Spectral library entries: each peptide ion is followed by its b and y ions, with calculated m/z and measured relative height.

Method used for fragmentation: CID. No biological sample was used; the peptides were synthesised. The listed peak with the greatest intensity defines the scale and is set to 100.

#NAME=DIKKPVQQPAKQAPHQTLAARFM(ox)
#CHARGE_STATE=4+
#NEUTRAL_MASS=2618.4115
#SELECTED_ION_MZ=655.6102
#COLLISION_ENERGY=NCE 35
m/z	Intensität	Zuordnung
229.118	2	b2
313.122	1	y2
357.213	2	b3
362.694	1	y6^2+
411.915	2	b11^3+
413.218	1	y7^2+
454.602	1	b12^3+
469.223	7	y3
477.247	3	y8^2+
478.281	1	b13^3+
485.308	5	b4
510.631	1	b14^3+
517.803	3	b9^2+
540.260	11	y4
545.777	3	y9^2+
553.322	2	b10^2+
556.318	20	b15^3+
561.631	12	y15^3+
582.361	7	b5
594.303	22	y10^2+
599.004	97	b16^3+
611.297	27	y5
617.369	11	b11^2+
629.822	5	y11^2+
632.687	23	b17^3+
647.004	16	y17^3+
670.381	3	b18^3+
680.027	4	y18^3+
681.429	2	b6
694.060	14	b19^3+
712.377	100	y19^3+
716.917	4	b13^2+
717.739	4	b20^3+
724.381	15	y6
757.898	4	y13^2+
765.444	2	b14^2+
769.773	4	b21^3+
793.417	7	y14^2+
797.774	32	y21^3+
809.488	6	b7
818.796	2	b22^3+
825.429	34	y7
833.973	29	b15^2+
835.469	4	y22^3+
841.943	47	y15^2+
898.002	8	b16^2+
905.973	1	y16^2+
937.547	6	b8
948.526	1	b17^2+
953.487	8	y8
970.002	2	y17^2+
1187.599	2	y10

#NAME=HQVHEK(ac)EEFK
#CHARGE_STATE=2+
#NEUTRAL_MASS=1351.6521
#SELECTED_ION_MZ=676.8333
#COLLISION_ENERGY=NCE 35
m/z	Intensität	Zuordnung
266.125	23	b2
294.181	26	y2
361.690	2	y5^2+
365.193	13	b3
401.204	3	b6^2+
423.224	10	y3
465.725	9	b7^2+
494.740	5	y7^2+
502.252	10	b4
530.246	40	b8^2+
544.275	3	y8^2+
552.266	10	y4
603.781	31	b9^2+
608.304	35	y9^2+
631.295	18	b5
722.372	25	y5
801.400	14	b6
851.415	23	y6
930.443	31	b7
988.473	67	y7
1059.485	56	b8
1087.542	100	y8
1206.554	22	b9
1215.600	13	y9

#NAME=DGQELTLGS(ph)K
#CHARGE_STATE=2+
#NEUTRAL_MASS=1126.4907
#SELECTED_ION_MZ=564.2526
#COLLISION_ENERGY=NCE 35
m/z	Intensität	Zuordnung
173.056	1	b2
301.114	10	b3
314.111	5	y2
371.133	46	y3
414.199	3	y7^2+
430.157	23	b4
478.228	14	y8^2+
484.217	34	y4
506.739	100	y9^2+
543.241	32	b5
585.264	47	y5
644.289	15	b6
698.348	27	y6
757.373	14	b7
814.394	2	b8
827.391	25	y7
981.392	36	b9

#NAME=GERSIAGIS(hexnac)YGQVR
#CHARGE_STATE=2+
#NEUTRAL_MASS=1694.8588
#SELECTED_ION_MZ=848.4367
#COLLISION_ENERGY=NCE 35
m/z	Intensität	Zuordnung
343.172	10	b3
402.246	2	y3
430.204	3	b4
459.267	3	y4
543.289	3	b5
614.326	5	b6
622.331	5	y5
647.817	1	b11^2+
671.347	3	b7
755.405	100	y12^2+
761.381	1	b13^2+
784.431	11	b8
819.926	2	y13^2+
912.442	7	y6
1025.526	3	y7
1074.543	2	b9
1082.548	12	y8
1153.585	11	y9
1237.606	2	b10
1266.669	8	y10
1294.627	1	b11
1353.701	20	y11
1422.686	3	b12
1521.754	14	b13